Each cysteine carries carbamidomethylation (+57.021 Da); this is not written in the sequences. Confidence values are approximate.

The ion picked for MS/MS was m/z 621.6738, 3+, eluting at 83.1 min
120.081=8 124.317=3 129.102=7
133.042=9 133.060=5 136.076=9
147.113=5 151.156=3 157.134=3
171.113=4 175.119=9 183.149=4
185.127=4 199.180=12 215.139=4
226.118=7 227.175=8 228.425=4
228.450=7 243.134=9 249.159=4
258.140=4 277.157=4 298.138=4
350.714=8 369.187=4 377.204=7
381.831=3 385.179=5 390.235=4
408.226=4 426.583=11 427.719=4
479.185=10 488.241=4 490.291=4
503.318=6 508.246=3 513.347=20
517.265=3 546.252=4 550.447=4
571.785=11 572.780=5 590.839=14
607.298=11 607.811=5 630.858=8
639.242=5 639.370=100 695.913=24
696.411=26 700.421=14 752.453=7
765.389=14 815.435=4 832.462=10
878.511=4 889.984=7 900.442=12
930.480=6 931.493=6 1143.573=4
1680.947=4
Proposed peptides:
* LLYLLESTDDPIITEK: very strong
Mods: none
Monoisotopic mass: 1861.9925 Da
Error: +3.8 ppm
Residues the ladder does not order: L5-T8, P11-I12, T14-E15
Labelled peaks: y1-H2O = 129.102, imm Y = 136.076, y1 = 147.113, a2 = 199.180, b2 = 227.175, y2-H2O = 258.140, y6++ = 350.714, y3 = 377.204, b3 = 390.235, y7++ = 408.226, y4 = 490.291, b4 = 503.318, y6 = 700.421, y7 = 815.435, y8 = 930.480

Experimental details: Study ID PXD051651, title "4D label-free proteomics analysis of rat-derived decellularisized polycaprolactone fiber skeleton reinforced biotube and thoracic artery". Source species: Rattus norvegicus. Decellularized scaffolds trypsin-digested; peptides separated on EASY-nLC 1000 nano-UHPLC, NSI ionization, analysed label-free (4D) on Orbitrap Exploris 480. Experimental condition: material: decellularized polycaprolactone fiber reinforced biotube. Digestion: trypsin. The fragmentation method was HCD.